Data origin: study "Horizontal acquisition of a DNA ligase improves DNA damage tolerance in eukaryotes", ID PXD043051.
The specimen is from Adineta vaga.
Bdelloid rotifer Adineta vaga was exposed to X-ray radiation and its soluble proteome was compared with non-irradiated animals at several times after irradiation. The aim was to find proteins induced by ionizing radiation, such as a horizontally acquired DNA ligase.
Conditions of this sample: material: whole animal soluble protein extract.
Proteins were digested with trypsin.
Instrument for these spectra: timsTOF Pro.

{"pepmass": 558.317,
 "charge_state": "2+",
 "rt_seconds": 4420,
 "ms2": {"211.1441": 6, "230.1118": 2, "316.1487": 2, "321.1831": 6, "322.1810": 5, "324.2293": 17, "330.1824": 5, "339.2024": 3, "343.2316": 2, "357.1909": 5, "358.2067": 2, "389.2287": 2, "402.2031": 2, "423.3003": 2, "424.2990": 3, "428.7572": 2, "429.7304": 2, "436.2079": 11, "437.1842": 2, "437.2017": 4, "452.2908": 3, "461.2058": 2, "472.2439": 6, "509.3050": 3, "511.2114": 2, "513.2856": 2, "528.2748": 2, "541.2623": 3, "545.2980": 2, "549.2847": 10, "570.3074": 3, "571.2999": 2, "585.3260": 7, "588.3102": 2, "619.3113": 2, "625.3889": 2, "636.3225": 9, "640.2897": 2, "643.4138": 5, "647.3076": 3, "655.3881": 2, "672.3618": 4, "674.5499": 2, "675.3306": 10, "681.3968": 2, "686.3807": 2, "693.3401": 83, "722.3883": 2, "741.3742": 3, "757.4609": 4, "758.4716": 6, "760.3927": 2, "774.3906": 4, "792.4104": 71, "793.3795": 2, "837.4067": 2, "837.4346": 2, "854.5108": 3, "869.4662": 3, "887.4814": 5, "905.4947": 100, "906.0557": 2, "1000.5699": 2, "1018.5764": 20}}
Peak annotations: 321.1831 (y3 +SSK), 436.2079 (y4 +D), 549.2847 (y5 +L), 636.3225 (y6 +S), 693.3401 (y7 +G), 792.4104 (y8 +V), 905.4947 (y9 +L), 1018.5764 (y10 +I), 211.1441 (b2 +PI), 324.2293 (b3 +L), 423.3003 (b4 +V), 675.3306 (y7-18), 774.3906 (y8-18), 887.4814 (y9-18), 1000.5699 (y10-18), 316.1487 (SLD internal)
Candidate: PILVGSLDSSK (near certain)
Mods: none
Molecular formula: C49H86N12O17
Calculated mass: 1114.6234 Da
Matched intensity: 72%
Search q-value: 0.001
Specificity: one end was not made by the enzyme
Order not shown by the fragments: S9-K11